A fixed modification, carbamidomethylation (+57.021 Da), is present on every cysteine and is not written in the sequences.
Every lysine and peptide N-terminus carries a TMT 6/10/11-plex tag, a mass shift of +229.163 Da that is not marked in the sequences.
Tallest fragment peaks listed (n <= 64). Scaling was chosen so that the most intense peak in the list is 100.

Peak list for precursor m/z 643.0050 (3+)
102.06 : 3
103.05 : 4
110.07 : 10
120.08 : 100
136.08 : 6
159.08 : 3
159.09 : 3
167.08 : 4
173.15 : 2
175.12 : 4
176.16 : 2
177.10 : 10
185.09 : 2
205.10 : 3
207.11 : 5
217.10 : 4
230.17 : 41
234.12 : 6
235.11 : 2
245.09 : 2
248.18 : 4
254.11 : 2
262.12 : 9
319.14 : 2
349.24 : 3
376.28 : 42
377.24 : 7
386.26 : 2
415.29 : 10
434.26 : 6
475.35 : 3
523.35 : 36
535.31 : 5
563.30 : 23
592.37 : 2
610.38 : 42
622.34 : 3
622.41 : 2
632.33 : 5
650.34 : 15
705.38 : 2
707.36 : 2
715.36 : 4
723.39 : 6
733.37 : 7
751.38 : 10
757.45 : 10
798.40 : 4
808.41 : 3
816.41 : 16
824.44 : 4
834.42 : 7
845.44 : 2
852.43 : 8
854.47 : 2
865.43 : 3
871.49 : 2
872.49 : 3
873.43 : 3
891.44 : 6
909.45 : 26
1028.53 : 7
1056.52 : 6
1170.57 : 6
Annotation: 376.28 -> y1+; 523.35 -> y2+; 610.38 -> y3+; 757.45 -> y4+; 871.49 -> y5+; 377.24 -> b1+; 434.26 -> b2+; 563.30 -> b3+; 650.34 -> b4+; 751.38 -> b5+; 852.43 -> b6+; 909.45 -> b7+; 1056.52 -> b8+; 1170.57 -> b9+; 592.37 -> y3-H2O+; 854.47 -> y5-NH3+; 632.33 -> b4-H2O+; 733.37 -> b5-H2O+; 834.42 -> b6-H2O+; 891.44 -> b7-H2O+; 349.24 -> a1+; 535.31 -> a3+; 622.34 -> a4+; 723.39 -> a5+; 824.44 -> a6+; 1028.53 -> a8+; 159.08 -> internal TG; 177.10 -> internal GF-CO; 205.10 -> internal GF; 207.11 -> internal FS-CO; 217.10 -> internal FS-H2O; 234.12 -> internal FN-CO; 235.11 -> internal FS; 262.12 -> internal FN; 319.14 -> internal GFN; 102.06 -> imm. E; 120.08 -> imm. F; 230.17 -> whole tag
Candidate peptides: {"FGESTTGFNFSFK": "very strong, 99%"}
Modified residues: only the fixed ones
Molecular formula: C85[13C]8H133N17[15N]2O25
Explained intensity: 82%
Backbone bonds with an ion: 12 of 12
Protein match: E3 SUMO-protein ligase RanBP2 (RANBP2, P49792)
Protein positions: 2260-2272
Protein's organism: Homo sapiens
Observed mass: 1925.993 Da
Residues the ladder does not order: none

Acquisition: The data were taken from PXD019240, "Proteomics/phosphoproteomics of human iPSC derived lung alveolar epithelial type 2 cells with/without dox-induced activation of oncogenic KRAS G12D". Taxonomy: Homo sapiens. Sample details: strain: iPSC line with NKX2-1 GFP and SFTPC tdTomato reporters; material: iPSC-derived alveolar epithelial type 2 cells; genotype: doxycycline-inducible KRAS G12D in AAVS1; extract: whole proteome; tmt mix: doxycycline vs vehicle. Enzyme: trypsin. Source instrument: Q Exactive HF-X. These are deconvoluted peaks, so an ion of higher charge, the precursor included, can appear at its 1+ m/z.